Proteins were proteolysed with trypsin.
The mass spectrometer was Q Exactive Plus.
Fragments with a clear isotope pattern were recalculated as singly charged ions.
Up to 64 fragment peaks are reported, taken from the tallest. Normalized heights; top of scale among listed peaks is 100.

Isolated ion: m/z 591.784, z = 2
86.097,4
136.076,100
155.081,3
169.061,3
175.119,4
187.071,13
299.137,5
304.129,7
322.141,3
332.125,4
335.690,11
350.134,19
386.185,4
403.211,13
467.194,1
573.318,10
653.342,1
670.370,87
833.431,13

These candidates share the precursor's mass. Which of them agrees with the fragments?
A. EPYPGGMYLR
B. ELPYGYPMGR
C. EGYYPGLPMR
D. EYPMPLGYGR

The answer is EGYYPGLPMR, option C. Counting the matched b and y ions gives 1 for A, 1 for B, 8 for C and 1 for D.

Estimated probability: 0.99
Peaks accounted for:
m/z 86.097: imm(L/I)
m/z 136.076: imm(Y)
m/z 155.081: internal PG
m/z 169.061: b(2)-H2O
m/z 175.119: y(1)
m/z 187.071: b(2)
m/z 322.141: a(3)
m/z 332.125: b(3)-H2O
m/z 335.690: y(6)^2
m/z 350.134: b(3)
m/z 386.185: y(3)-NH3
m/z 403.211: y(3)
m/z 573.318: y(5)
m/z 653.342: y(6)-NH3
m/z 670.370: y(6)
m/z 833.431: y(7)